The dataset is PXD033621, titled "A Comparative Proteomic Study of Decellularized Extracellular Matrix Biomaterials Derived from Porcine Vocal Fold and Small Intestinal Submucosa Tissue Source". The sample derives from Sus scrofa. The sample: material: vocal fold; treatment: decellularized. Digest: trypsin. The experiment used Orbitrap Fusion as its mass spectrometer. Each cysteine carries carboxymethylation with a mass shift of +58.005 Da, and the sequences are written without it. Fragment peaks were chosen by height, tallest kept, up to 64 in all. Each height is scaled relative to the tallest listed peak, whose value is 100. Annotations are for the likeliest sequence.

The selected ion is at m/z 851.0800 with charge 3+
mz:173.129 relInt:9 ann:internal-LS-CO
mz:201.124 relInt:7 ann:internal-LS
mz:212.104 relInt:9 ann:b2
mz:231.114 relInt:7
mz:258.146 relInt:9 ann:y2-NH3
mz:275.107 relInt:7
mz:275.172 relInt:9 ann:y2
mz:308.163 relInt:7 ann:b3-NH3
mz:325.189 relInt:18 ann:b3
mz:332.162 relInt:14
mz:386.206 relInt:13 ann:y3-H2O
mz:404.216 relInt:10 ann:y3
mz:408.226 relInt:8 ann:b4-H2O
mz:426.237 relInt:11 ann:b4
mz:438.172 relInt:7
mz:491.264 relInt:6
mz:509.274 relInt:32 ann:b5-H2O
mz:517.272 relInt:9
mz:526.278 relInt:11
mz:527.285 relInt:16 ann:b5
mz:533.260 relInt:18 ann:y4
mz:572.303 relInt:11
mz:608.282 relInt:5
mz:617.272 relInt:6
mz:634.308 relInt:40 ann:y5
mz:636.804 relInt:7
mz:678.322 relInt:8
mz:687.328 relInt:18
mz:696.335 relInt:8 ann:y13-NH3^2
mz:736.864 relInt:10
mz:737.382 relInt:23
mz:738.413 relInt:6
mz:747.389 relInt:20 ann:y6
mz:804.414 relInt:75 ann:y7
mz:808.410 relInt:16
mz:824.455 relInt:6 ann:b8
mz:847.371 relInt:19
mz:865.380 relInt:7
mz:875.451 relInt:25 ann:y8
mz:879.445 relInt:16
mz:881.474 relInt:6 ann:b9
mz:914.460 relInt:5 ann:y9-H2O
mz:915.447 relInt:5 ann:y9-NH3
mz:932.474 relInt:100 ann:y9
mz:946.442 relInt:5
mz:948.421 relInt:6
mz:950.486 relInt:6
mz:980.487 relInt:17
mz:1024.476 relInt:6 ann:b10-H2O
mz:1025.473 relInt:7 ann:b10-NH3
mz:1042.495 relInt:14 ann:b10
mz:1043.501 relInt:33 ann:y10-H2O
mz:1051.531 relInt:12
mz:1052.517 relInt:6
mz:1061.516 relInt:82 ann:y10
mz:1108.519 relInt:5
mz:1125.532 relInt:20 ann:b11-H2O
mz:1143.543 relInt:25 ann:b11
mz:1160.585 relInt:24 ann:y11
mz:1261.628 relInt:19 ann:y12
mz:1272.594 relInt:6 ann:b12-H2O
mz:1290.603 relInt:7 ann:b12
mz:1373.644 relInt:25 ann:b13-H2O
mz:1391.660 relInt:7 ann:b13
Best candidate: NPLTTPLSGCTFTVEGAGLTEEQK, probability 0.95 / PNLTTPLSGCTFTVEGAGLTEEQK, probability 0.05
The peaks leave doubt about the order of one residue pair.
PTMs: only the fixed ones | Monoisotopic mass: 2550.2159 Da | Neutral mass: 2550.218 Da